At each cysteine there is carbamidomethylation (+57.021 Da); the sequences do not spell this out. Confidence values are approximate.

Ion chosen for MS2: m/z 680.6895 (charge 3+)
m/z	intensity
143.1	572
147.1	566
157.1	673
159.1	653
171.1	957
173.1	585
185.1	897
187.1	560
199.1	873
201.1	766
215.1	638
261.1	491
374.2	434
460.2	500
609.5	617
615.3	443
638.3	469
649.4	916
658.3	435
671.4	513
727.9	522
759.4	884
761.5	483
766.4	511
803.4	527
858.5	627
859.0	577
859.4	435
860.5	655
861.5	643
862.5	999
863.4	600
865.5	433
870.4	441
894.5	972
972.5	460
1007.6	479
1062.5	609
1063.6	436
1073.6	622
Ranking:
1. IALDIESQYIQNMFLNK, 99%
Precursor mass error: +3.4 ppm
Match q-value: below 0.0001
Order not fixed by the main ion series: I1-A2, L3-Q8, N12-F14
Explained peaks: 147.1: y1 +K; 261.1: y2 +N; 374.2: y3 +L; 766.4: y6 +NMF; 894.5: y7 +Q; 1007.6: y8 +I; 185.1: b2 +IA; 870.4: b8; 638.3: b11²⁺ +YIQ; 157.1: a2

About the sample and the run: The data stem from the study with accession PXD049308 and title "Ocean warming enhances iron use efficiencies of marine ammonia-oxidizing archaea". This one is from Nitrosopumilus maritimus SCM1. The sample: strain: SCM1; material: whole cells; medium: trace metal clean medium with 1 mM ammonia. Proteolytic enzyme: trypsin. The instrument was Orbitrap Fusion. Expect fragment mass errors of up to 0.5 m/z.